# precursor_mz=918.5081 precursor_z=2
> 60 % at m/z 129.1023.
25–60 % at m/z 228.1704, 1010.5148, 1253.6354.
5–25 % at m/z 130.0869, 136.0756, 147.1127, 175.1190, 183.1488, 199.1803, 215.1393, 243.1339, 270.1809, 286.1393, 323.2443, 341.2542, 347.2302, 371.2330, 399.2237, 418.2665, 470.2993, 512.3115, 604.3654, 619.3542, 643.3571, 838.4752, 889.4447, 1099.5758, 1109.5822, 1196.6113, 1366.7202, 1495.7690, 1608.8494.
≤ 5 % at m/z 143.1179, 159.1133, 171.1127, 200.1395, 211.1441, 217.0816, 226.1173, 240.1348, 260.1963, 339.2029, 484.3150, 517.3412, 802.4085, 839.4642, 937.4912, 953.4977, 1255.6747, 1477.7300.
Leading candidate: VKIEIGSVGDSFSVASLK - very strong, 99%
Modified residues: none
Precursor mass error: -1.3 ppm
Backbone bonds with an ion: 14 of 17
Protein: Probable aquaporin TIP2-2 (TIP2-2, Q41975)
Measured neutral mass: 1835.002 Da
Residues the ladder does not order: V1-K2, S11-F12, S13-V14
Peaks accounted for: 129.10 y1-H2O; 130.09 y1-NH3; 143.12 int. IG-CO; 147.11 y1; 171.11 int. IG; 211.14 b2-NH3; 215.14 int. IE-CO; 228.17 b2; 243.13 int. IE; 260.20 y2; 323.24 b3-H2O; 341.25 b3; 347.23 y3; 418.27 y4; 470.30 b4; 484.32 int. KIEI; 604.37 y6; 838.48 y8; 953.50 y9; 1010.51 y10; 1109.58 y11; 1196.61 y12; 1253.64 y13; 1366.72 y14; 1495.77 y15; 1608.85 y16

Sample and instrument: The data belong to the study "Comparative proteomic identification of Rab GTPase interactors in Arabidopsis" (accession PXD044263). The sample under study is from Arabidopsis thaliana. Sample details: strain: Col-0; material: roots; treatment: naphthyl acetic acid; dose: 5 µM; time: 3 days after treatment (17 days growth); medium: 0.3x Murashige and Skoog, 1% sucrose, liquid; extract: anti-GFP co-immunoprecipitation of crosslinked microsomes. The digest was prepared with trypsin. Instrument used: Q Exactive.